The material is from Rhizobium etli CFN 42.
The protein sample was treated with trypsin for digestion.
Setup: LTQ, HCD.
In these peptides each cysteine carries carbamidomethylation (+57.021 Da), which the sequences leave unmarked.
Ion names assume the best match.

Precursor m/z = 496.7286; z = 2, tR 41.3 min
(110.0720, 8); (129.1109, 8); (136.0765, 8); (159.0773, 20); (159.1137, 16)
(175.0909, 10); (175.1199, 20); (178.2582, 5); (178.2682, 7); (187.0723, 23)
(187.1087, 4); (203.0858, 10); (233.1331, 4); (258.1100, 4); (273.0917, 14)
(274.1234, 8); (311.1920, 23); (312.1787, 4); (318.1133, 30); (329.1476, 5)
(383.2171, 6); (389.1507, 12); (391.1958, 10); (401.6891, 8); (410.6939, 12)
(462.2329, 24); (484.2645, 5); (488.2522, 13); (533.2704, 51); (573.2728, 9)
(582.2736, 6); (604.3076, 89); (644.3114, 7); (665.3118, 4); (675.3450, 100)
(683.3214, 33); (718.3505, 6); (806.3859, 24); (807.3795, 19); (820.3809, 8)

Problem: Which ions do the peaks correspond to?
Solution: 175.1199 = y1+ +R, 391.1958 = y3+ +SE, 462.2329 = y4+ +A, 533.2704 = y5+ +A, 604.3076 = y6+ +A, 675.3450 = y7+ +A, 806.3859 = y8+ +M, 187.0723 = b2+ +DA, 318.1133 = b3+ +M, 389.1507 = b4+ +A, 159.0773 = a2+, 175.0909 = int. AM-CO, 203.0858 = int. AM, 274.1234 = int. AMA

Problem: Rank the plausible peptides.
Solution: DAMAAAASER (confident, 99%)

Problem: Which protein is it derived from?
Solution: Peptidyl-dipeptidase Dcp protein (dcp, Q2K3C4), residues 205 to 214.

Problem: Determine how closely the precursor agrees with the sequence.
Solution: Theoretical m/z 496.7269; mass error +3.4 ppm.